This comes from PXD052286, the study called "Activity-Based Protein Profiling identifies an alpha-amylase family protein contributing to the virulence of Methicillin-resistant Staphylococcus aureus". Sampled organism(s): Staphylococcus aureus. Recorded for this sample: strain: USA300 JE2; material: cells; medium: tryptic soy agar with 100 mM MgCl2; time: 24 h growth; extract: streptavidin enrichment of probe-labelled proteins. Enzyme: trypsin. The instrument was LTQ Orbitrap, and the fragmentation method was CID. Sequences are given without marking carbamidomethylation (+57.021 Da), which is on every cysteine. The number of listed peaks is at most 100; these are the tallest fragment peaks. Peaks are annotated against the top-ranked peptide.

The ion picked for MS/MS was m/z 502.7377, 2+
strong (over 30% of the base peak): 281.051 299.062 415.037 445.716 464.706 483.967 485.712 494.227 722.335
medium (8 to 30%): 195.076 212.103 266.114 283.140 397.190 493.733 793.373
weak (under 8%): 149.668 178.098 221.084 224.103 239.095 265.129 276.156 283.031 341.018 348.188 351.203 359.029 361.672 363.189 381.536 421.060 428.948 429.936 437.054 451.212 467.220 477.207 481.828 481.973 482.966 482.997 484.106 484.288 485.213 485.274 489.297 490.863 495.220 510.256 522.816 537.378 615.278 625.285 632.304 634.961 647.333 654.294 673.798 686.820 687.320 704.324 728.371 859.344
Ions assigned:
m/z 276.156: y2 +EK
m/z 363.189: y3 +S
m/z 510.256: y4 +F
m/z 625.285: y5 +D
m/z 722.335: y6 +P
m/z 361.672: y6(2+)
m/z 793.373: y7 +A
m/z 397.190: y7(2+)
m/z 445.716: y8(2+) +P
m/z 212.103: b2 +NP
m/z 283.140: b3 +A
m/z 495.220: b5 +PD
m/z 704.324: y6-H2O
m/z 195.076: b2-NH3
m/z 265.129: b3-H2O
m/z 266.114: b3-NH3
m/z 477.207: b5-H2O
m/z 493.733: precursor-H2O(2+)
m/z 494.227: precursor-NH3(2+)
m/z 615.278: int. PAPDFS
Top hit: NPAPDFSEK
Certainty: 0.99
Modified residues: none
Theoretical neutral mass: 1003.4611 Da
Share of listed intensity explained: 50%
Cleavages seen: 7 of 8
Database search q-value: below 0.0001
From protein: GTPase Obg (obg, Q99TK9)
Location: 134-142
Protein's organism: Staphylococcus aureus
Neutral mass: 1003.461 Da
Order taken from the database: E8-K9